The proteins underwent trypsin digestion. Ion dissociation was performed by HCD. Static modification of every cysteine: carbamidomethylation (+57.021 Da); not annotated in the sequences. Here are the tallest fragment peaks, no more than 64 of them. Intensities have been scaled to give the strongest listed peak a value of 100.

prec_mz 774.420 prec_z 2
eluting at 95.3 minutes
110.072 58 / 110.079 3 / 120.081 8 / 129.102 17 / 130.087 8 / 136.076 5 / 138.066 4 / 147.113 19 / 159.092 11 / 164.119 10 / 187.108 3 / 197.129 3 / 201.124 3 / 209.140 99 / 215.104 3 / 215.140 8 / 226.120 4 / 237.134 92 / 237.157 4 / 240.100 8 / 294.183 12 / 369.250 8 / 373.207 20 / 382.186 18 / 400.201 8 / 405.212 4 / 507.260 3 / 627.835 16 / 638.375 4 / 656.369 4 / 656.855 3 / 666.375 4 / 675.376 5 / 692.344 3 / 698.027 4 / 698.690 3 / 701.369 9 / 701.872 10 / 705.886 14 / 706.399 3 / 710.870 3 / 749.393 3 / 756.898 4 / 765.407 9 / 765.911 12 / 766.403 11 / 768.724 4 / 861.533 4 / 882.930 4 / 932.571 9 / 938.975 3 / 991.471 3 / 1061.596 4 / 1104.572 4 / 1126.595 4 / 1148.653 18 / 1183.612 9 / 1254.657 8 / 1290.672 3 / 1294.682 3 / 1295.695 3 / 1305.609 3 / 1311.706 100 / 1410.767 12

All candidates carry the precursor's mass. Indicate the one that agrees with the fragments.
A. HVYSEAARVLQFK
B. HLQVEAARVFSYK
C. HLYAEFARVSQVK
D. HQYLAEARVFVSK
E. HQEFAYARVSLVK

The answer is HVYSEAARVLQFK, option A. Matched fragment ions of the b and y series: 17 for A, 5 for B, 4 for C, 4 for D and 4 for E.

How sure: confident
Annotation: y1 = 147.11 | y2 = 294.18 | y7 = 861.53 | y8 = 932.57 | y9 = 1061.60 | y10 = 1148.65 | y11 = 1311.71 | y11 2+ = 656.37 | y12 = 1410.77 | y12 2+ = 705.89 | b2 = 237.13 | b3 = 400.20 | b9 2+ = 507.26 | b10 = 1126.60 | b11 = 1254.66 | b11 2+ = 627.84 | b12 2+ = 701.37 | y1-H2O = 129.10 | y1-NH3 = 130.09 | y3-NH3 = 405.21 | y11-NH3 = 1294.68 | b3-H2O = 382.19 | a2 = 209.14 | p-H2O 2+ = 765.41 | p-NH3 2+ = 765.91 | imm H = 110.07 | imm F = 120.08 | imm Y = 136.08 | b12 2+ 13C = 701.87 | y11-NH3 13C = 1295.70